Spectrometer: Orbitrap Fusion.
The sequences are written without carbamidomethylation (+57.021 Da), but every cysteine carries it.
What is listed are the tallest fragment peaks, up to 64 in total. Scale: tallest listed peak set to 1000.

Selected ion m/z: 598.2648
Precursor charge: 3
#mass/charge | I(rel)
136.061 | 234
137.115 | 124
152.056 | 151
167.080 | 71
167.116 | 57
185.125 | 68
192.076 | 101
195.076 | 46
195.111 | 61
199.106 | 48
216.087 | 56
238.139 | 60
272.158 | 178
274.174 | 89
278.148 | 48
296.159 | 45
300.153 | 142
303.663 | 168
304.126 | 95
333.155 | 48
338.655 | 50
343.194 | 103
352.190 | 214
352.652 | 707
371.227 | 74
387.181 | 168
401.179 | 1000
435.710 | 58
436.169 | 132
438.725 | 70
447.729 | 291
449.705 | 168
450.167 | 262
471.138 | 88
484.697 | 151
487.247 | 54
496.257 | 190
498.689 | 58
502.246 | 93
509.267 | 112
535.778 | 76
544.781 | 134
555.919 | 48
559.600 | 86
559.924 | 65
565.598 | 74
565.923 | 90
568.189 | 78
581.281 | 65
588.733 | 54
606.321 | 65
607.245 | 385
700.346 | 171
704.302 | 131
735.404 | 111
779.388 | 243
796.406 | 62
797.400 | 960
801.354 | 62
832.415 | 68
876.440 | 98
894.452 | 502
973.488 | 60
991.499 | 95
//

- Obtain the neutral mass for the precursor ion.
  1791.773 Da, which is the difference m/z − 1.00728 multiplied by 3.

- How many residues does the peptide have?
  15 residues long.

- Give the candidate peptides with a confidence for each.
  #1 K[+8.0142]HS[+79.9663]PS[+79.9663]PPPPTPTESR[+10.0083], confident, 99%

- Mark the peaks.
  167.12 [y1-H2O]; 185.13 [y1]; 195.11 [int PP]; 199.11 [int PT]; 272.16 [y2]; 274.17 [b2]; 278.15 [int PPT-H2O]; 296.16 [int PPT]; 300.15 [y5^2+]; 304.13 [b5-H3PO4^2+]; 343.19 [b3-H3PO4]; 352.65 [b6-H3PO4^2+]; 401.18 [b7-H3PO4^2+]; 438.73 [y8-H2O^2+]; 447.73 [y8^2+]; 449.71 [b8-H3PO4^2+]; 450.17 [b7^2+]; 487.25 [y9-H2O^2+]; 496.26 [y9^2+]; 498.69 [b8^2+]; 502.25 [y4]; 535.78 [y10-H2O^2+]; 544.78 [y10^2+]; 565.60 [p-H3PO4^3+]; 565.92 [p-H3PO4^3+ iso1]; 588.73 [b10-H2O^2+]; 607.25 [b5-H3PO4]; 700.35 [y6]; 704.30 [b6-H3PO4]; 779.39 [y7-H2O]; 797.40 [y7]; 801.35 [b7-H3PO4]; 876.44 [y8-H2O]; 894.45 [y8]; 973.49 [y9-H2O]; 991.50 [y9]

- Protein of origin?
  SWI/SNF complex subunit SMARCC1 (SMARCC1, Q92922), residues 326 to 340.

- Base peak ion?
  The peak at m/z 401.179 belongs to b7-H3PO4^2+, i.e. the first 7 residues (KHSPSPP), charge 2+ after loss of phosphoric acid.